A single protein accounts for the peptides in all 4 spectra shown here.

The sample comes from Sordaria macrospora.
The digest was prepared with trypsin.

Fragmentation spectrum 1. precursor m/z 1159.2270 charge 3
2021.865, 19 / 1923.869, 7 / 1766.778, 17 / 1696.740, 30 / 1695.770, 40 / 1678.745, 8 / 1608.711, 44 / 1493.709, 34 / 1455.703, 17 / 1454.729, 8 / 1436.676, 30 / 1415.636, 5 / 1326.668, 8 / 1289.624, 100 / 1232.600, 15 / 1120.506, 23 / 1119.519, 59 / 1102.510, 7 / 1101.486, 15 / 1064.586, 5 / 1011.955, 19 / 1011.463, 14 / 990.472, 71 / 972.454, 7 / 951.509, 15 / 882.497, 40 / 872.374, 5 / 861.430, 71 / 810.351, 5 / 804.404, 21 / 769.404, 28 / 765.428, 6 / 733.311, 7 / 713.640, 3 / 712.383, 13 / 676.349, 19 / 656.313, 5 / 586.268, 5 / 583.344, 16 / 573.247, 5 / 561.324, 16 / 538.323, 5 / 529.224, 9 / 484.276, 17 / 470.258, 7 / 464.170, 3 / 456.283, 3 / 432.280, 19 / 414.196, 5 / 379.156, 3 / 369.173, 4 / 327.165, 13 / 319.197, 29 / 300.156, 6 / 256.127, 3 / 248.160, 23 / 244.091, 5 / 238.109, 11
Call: ALLGEVEGLSLEDQPSAASN[+0.9840]GFGLEEGGADELATK (0.95)
Fragment assignments: 248.160 is y2 +TK, 319.197 is y3 +A, 432.280 is y4 +L, 561.324 is y5 +E, 676.349 is y6 +D, 804.404 is y8 +GA, 861.430 is y9 +G, 990.472 is y10 +E, 1119.519 is y11 +E, 1232.600 is y12 +L, 1289.624 is y13 +G, 1436.676 is y14 +F, 1493.709 is y15 +G, 1608.711 is y16 +N[+0.9840], 1695.770 is y17 +S, 1766.778 is y18 +A, 1011.463 is y21++ +PSA, 484.276 is b5, 583.344 is b6 +V, 712.383 is b7 +E, 769.404 is b8 +G, 882.497 is b9 +L, 1326.668 is b13, 1454.729 is b14 +Q, 972.454 is y10-H2O, 1101.486 is y11-H2O, 1678.745 is y17-NH3, 951.509 is b10-H2O, 1064.586 is b11-H2O, 456.283 is a5, 244.091 is internal-DQ, 256.127 is internal-PSA, 300.156 is internal-LGE, 327.165 is internal-PSAA, 414.196 is internal-PSAAS, 529.224 is internal-PSAASN[+0.9840]

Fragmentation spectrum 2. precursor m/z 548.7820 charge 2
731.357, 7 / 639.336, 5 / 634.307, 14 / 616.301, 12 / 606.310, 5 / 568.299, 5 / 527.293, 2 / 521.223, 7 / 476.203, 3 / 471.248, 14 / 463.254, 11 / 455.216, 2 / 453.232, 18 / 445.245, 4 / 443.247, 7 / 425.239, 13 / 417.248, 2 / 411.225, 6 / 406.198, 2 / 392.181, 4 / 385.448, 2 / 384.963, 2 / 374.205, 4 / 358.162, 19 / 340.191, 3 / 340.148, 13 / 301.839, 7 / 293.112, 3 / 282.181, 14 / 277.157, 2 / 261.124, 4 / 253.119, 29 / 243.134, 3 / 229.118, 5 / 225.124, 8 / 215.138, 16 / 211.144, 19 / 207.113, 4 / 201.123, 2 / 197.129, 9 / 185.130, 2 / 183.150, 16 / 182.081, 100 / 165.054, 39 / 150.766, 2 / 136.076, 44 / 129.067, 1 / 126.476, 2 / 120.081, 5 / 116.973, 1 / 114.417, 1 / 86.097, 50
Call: EIDLYPLAY (0.99)
Fragment assignments: 182.081 is y1 +Y, 253.119 is y2 +A, 463.254 is y4 +PL, 243.134 is b2 +EI, 358.162 is b3 +D, 471.248 is b4 +L, 634.307 is b5 +Y, 731.357 is b6 +P, 445.245 is y4-H2O, 225.124 is b2-H2O, 340.148 is b3-H2O, 453.232 is b4-H2O, 616.301 is b5-H2O, 215.138 is a2, 443.247 is a4, 606.310 is a5, 183.150 is internal-PL-CO, 185.130 is internal-LA, 201.123 is internal-ID-CO, 211.144 is internal-PL, 229.118 is internal-ID, 261.124 is internal-YP, 277.157 is internal-LY, 282.181 is internal-PLA, 374.205 is internal-LYP, 392.181 is internal-DLY, 86.097 is imm(L/I), 136.076 is imm(Y)

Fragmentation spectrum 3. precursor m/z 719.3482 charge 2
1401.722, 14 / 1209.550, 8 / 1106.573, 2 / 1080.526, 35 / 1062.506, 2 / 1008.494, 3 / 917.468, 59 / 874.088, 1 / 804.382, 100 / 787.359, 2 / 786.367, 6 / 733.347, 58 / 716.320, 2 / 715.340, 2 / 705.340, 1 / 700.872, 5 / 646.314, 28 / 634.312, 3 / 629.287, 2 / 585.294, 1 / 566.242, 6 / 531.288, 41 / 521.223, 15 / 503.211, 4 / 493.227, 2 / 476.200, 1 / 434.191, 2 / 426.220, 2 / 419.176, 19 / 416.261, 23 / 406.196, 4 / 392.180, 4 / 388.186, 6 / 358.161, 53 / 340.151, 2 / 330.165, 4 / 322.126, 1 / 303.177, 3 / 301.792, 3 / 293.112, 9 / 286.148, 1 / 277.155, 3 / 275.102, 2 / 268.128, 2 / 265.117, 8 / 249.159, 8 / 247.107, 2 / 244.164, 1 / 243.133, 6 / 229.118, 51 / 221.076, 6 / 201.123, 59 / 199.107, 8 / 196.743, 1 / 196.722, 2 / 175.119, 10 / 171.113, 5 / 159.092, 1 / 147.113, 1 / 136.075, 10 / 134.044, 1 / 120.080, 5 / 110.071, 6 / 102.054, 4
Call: DLEYLASN[+0.9840]DLQR (0.99)
Fragment assignments: 175.119 is y1 +R, 303.177 is y2 +Q, 416.261 is y3 +L, 531.288 is y4 +D, 646.314 is y5 +N[+0.9840], 733.347 is y6 +S, 804.382 is y7 +A, 917.468 is y8 +L, 1080.526 is y9 +Y, 229.118 is b2 +DL, 358.161 is b3 +E, 521.223 is b4 +Y, 634.312 is b5 +L, 705.340 is b6 +A, 286.148 is y2-NH3, 629.287 is y5-NH3, 715.340 is y6-H2O, 716.320 is y6-NH3, 786.367 is y7-H2O, 787.359 is y7-NH3, 340.151 is b3-H2O, 503.211 is b4-H2O, 201.123 is a2, 330.165 is a3, 493.227 is a4, 243.133 is internal-LE, 249.159 is internal-YL-CO, 265.117 is internal-EY-CO, 275.102 is internal-EY-H2O, 277.155 is internal-YL, 293.112 is internal-EY, 388.186 is internal-LEY-H2O, 406.196 is internal-LEY, 102.054 is imm(E), 136.075 is imm(Y)

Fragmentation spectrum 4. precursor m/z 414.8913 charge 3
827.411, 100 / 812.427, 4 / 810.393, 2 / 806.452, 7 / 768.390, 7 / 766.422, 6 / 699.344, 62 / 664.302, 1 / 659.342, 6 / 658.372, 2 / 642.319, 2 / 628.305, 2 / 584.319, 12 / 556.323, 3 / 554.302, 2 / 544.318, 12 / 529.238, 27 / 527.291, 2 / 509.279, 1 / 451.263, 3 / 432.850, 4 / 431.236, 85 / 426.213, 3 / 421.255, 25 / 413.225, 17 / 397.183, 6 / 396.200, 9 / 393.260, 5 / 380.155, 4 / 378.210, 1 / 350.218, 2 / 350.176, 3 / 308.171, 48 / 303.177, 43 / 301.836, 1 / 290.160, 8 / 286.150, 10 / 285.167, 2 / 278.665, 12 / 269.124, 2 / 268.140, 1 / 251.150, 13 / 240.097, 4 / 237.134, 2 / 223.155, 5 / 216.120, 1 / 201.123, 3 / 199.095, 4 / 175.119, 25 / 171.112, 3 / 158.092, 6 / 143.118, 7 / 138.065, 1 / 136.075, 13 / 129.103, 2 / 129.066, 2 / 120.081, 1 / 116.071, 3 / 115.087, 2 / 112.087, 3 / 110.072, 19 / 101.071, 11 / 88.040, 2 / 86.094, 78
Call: AVHLYDIQQR (0.99)
Fragment assignments: 175.119 is y1 +R, 303.177 is y2 +Q, 431.236 is y3 +Q, 216.120 is y3++, 544.318 is y4 +I, 659.342 is y5 +D, 171.112 is b2 +AV, 308.171 is b3 +H, 421.255 is b4 +L, 584.319 is b5 +Y, 699.344 is b6 +D, 350.176 is b6++, 812.427 is b7 +I, 158.092 is y1-NH3, 285.167 is y2-H2O, 286.150 is y2-NH3, 413.225 is y3-H2O, 527.291 is y4-NH3, 642.319 is y5-NH3, 290.160 is b3-H2O, 143.118 is a2, 393.260 is a4, 556.323 is a5, 223.155 is internal-HL-CO, 237.134 is internal-VH, 251.150 is internal-HL, 350.218 is internal-VHL, 529.238 is internal-HLYD, 86.094 is imm(L/I), 88.040 is imm(D), 101.071 is imm(Q), 110.072 is imm(H), 112.087 is imm(R-NH3), 136.075 is imm(Y)

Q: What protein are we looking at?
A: Coatomer subunit alpha (SMACR_03535, A0A8S8ZZB5).

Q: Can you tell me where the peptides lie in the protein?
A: AVHLYDIQQR (483-492), EIDLYPLAY (763-771), ALLGEVEGLSLEDQPSAASNGFGLEEGGADELATK (833-867), DLEYLASNDLQR (999-1010).

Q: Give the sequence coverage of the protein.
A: Sequence coverage: 66/1223 residues, 5%.